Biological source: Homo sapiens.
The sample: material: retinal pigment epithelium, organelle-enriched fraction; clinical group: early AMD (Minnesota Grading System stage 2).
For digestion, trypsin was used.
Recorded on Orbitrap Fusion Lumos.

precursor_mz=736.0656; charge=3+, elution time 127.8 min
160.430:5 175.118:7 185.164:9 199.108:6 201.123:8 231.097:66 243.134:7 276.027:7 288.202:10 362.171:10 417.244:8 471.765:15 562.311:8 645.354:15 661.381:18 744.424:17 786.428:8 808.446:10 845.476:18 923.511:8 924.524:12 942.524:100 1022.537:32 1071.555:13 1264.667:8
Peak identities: 175.118 y1, 288.202 y2, 417.244 y3, 645.354 y5, 744.424 y6, 845.476 y7, 942.524 y8, 471.765 y8(2+), 1071.555 y9, 562.311 b5, 661.381 b6, 808.446 b7, 1022.537 b9, 1264.667 b11, 924.524 y8-H2O, 199.108 internal PT, 201.123 internal TV, 243.134 internal LE, 362.171 internal FVD
Plausible peptides:
#1 HVPR[Deamidated]AVFVDLEPTVIDEIR 90%
Mods: citrullination on R4 | Calculated monoisotopic mass: 2205.1794 Da | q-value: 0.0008 | Source protein: Tubulin alpha-4A chain (TUBA4A, P68366) | Residues: 61-79 | Neutral mass: 2205.175 Da | Stretches of unproven order: H1-A5, V8-D9, I15-D16